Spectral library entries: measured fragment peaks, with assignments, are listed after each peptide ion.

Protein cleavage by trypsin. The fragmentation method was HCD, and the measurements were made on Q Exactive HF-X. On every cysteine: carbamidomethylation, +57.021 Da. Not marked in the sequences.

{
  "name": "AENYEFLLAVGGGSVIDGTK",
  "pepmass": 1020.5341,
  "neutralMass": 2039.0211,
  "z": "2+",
  "mass": [890.469, 1060.578, 989.537, 819.359, 1173.662, 1125.604, 630.354, 833.447, 420.215, 305.186, 533.300, 315.134, 1286.748, 876.402, 875.903, 790.848, 407.161, 850.371, 867.399, 1433.820, 661.795, 776.430, 755.331, 201.090, 1196.634, 300.939, 980.485, 1051.523, 147.115, 450.206, 478.197, 754.313, 563.308, 607.241, 133.088, 278.117, 963.461, 1223.618, 754.835, 843.468, 737.279, 120.083, 687.376, 1076.546, 554.227, 283.144, 497.293, 129.104, 872.466, 726.322, 250.122, 440.184, 1309.727, 822.380, 1034.503, 212.106, 159.094, 1197.659, 579.247, 667.323, 1563.859, 932.451, 685.363, 242.154],
  "abundance": [999, 574, 459, 446, 363, 330, 277, 265, 212, 202, 178, 174, 171, 136, 116, 109, 107, 107, 102, 101, 100, 98, 97, 96, 94, 93, 92, 92, 91, 90, 90, 89, 83, 82, 76, 75, 71, 69, 67, 67, 65, 62, 61, 60, 59, 59, 56, 56, 55, 55, 54, 54, 52, 52, 52, 51, 51, 50, 49, 49, 49, 49, 48, 48],
  "annotation": ["y10", "y12", "y11", "", "y13", "", "", "y9", "y4", "y3", "y5", "b3", "y14", "", "", "", "internal-ENY", "b7-17", "b7", "y15", "", "y8", "", "b2", "", "", "b8", "b9", "y1", "a4", "b4", "b6", "", "b5", "", "internal-NY", "b8-17", "", "", "", "", "F immonium", "", "", "", "", "", "y1-18", "y10-18", "a6", "internal-NY-28", "internal-YEF", "", "", "b9-17", "", "", "", "a5", "", "", "", "", ""]
}
Reliability: confident, 99%